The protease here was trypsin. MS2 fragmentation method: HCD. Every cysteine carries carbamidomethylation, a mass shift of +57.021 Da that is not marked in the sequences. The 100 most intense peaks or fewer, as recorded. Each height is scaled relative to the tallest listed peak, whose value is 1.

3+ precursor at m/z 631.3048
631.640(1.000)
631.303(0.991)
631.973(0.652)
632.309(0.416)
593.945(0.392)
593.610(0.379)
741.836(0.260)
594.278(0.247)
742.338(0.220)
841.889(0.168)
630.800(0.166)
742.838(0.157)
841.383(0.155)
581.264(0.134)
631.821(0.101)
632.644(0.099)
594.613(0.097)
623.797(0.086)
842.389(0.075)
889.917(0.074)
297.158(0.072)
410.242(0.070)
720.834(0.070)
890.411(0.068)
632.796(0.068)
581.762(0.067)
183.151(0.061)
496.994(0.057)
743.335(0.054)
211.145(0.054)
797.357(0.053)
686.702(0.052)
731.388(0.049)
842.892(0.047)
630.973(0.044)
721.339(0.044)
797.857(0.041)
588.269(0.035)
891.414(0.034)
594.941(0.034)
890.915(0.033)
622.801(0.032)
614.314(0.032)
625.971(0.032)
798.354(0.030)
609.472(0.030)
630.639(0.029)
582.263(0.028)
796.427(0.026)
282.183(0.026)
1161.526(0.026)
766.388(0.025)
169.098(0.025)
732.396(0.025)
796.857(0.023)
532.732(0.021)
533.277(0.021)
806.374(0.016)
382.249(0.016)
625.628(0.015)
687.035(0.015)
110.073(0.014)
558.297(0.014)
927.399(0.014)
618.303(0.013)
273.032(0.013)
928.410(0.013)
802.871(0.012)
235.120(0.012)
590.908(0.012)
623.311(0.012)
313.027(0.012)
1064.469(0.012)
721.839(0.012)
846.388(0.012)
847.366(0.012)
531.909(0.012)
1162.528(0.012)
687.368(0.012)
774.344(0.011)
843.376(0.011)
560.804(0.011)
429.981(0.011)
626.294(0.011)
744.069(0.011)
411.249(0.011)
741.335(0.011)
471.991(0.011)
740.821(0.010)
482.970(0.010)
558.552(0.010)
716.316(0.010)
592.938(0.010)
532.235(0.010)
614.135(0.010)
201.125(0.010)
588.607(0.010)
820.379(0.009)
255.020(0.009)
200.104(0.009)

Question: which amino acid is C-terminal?
Arginine, symbol R.

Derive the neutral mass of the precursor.
The m/z less the proton mass (1.00728), all multiplied by 3, is 1890.893 Da.

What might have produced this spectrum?
LPAQPSHPHCVN(+0.98)NTYR, 95%

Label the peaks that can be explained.
927.399 y7; 1064.469 y8; 532.732 y8++; 1161.526 y9; 581.264 y9++; 741.836 y12++; 841.383 y14++; 889.917 y15++; 593.610 y15+++; 211.145 b2; 282.183 b3; 410.242 b4; 731.388 b7; 796.857 y13-H2O++; 797.357 y13-NH3++; 183.151 a2; 382.249 a4; 625.628 p-NH3+++; 631.303 p+++; 169.098 PA internal; 200.104 AQ internal; 235.120 HP internal; 297.158 PAQ internal; 618.303 PAQPSH internal; 110.073 Imm-H; 411.249 b4 iso1; 581.762 y9++ iso1; 582.263 y9++ iso2; 593.945 y15+++ iso1; 594.278 y15+++ iso2; 594.613 y15+++ iso3; 631.640 p+++ iso1; 631.973 p+++ iso2; 632.309 p+++ iso3; 732.396 b7 iso1; 742.338 y12++ iso1; 742.838 y12++ iso2; 743.335 y12++ iso3; 797.857 y13-NH3++ iso1; 798.354 y13-NH3++ iso2; 841.889 y14++ iso1; 842.389 y14++ iso2; 842.892 y14++ iso3; 890.411 y15++ iso1; 890.915 y15++ iso2; 891.414 y15++ iso3; 928.410 y7 iso1; 1162.528 y9 iso1